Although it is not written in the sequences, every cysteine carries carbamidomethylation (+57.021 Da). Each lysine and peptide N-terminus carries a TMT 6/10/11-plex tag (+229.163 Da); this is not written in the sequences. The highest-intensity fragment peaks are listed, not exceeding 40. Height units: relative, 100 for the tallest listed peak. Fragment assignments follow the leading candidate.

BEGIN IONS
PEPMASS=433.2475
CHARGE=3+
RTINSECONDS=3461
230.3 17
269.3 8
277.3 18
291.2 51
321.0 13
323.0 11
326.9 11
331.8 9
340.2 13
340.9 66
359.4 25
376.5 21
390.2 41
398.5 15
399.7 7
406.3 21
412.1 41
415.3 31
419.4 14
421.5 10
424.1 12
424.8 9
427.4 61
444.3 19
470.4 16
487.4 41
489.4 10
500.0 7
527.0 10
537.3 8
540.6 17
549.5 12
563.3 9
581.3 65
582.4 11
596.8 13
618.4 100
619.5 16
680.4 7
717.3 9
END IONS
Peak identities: 291.2 b3++ | 331.8 b4-H2O++ | 340.9 b4++ | 359.4 y6++ | 406.3 b5++ | 427.4 p-H2O+++ | 444.3 b2 | 470.4 b6++ or y4-NH3 | 487.4 y4 | 527.0 b7++ | 563.3 b3-H2O | 581.3 b3 | 582.4 b3 isotope | 618.4 y5 | 619.5 y5 isotope | 680.4 b4 | 717.3 y6
Candidate: VDHVMQLAR (confidence 0.99)
Theoretical neutral mass: 1296.7175 Da | Error: +2.4 ppm | Bond coverage: 5 of 8 | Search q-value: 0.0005 | Taxon: Homo sapiens | Residues whose order the peaks leave open: V1-D2, Q6-L7, A8-R9

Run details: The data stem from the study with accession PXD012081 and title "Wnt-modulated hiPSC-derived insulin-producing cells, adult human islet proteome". Organism of origin: Homo sapiens. Recorded for this sample: run type: fraction series; material: hiPSC-derived pancreatic endocrine cells and adult pancreatic islets (mixed in TMT pool); extract: basic pH reversed-phase peptide fraction. Enzyme used for proteolysis: trypsin. Fragmentation by CID; spectra measured on Orbitrap Fusion. Fragment tolerance: 0.5 m/z.